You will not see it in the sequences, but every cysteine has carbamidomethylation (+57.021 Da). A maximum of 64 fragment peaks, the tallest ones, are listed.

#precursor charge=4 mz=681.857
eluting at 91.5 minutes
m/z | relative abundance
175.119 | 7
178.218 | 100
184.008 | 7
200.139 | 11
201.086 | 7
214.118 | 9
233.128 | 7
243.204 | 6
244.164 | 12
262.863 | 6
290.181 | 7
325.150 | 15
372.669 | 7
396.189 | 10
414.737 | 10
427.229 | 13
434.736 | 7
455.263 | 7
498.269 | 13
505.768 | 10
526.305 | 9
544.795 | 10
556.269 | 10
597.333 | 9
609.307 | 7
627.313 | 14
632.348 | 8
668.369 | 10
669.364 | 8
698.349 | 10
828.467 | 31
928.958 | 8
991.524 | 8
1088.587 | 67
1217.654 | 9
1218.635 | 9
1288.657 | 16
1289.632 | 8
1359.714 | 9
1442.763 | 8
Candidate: EAAAAAAAAVAAAAAAAAAAEPYPVSGAK[GG]R
Confidence: high
Other contenders: none close
Modified residues: a diglycine remnant of ubiquitin on K29
Cleavages seen: 12 of 29
Protein: RNA demethylase ALKBH5 (ALKBH5, Q6P6C2)
Organism: Homo sapiens
Ions assigned:
175.119 → y1
632.348 → y5
828.467 → y7
414.737 → y7++
991.524 → y8
1088.587 → y9
544.795 → y9++
609.307 → y10++
1288.657 → y11
1359.714 → y12
201.086 → b2
556.269 → b7
627.313 → b8
698.349 → b9
1218.635 → y27-NH3++
325.150 → b4-H2O
396.189 → b5-H2O
214.118 → int(AAA)

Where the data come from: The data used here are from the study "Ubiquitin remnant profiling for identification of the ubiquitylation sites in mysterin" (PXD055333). The sample is from Homo sapiens. Proteins were proteolysed with trypsin. Which instrument and fragmentation? Orbitrap Fusion Lumos and HCD.